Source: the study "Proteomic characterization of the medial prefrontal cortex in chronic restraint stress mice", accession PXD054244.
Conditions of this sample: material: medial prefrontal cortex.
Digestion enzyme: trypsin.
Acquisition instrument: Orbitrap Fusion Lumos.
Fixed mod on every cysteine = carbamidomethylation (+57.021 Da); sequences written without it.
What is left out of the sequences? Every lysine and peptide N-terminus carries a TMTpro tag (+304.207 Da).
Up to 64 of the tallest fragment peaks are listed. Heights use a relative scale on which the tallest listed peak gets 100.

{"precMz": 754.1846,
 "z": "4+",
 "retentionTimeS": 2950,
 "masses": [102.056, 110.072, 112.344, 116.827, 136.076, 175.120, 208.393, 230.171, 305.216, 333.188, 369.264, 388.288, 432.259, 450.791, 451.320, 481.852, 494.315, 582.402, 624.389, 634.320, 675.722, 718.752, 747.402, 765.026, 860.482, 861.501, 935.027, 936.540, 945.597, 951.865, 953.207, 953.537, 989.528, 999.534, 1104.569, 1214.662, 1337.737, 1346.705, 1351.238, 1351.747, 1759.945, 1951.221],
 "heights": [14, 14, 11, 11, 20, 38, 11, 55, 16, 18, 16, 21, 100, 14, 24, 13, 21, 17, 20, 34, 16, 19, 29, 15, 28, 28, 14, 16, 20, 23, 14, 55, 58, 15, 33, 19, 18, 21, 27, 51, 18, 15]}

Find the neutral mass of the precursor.
3012.709 Da = 4 × (m/z − 1.00728).

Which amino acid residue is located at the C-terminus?
Arginine (R).

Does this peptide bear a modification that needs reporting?
No reportable modification.

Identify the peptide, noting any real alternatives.
KYSIFTEKDEILSDVASR - near certain

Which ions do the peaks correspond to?
175.120 = y1, 333.188 = y3, 432.259 = y4, 634.320 = y6, 747.402 = y7, 860.482 = y8, 989.528 = y9, 1104.569 = y10, 369.264 = b1 2+, 450.791 = b2 2+, 494.315 = b3 2+, 624.389 = b5 2+, 675.722 = b9 3+, 718.752 = b10 3+, 861.501 = b14 3+, 102.056 = E immonium, 136.076 = Y immonium, 305.216 = cleaved tag

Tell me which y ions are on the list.
y1, y3, y4, y6, y7, y8, y9 and y10.

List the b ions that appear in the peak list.
b1, b2, b3, b5, b9, b10 and b14.

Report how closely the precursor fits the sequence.
+4.6 ppm, based on a calculated m/z of 754.1811.

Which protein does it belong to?
Cysteine protease ATG4B (Atg4b, Q8BGE6), residues 32 to 49.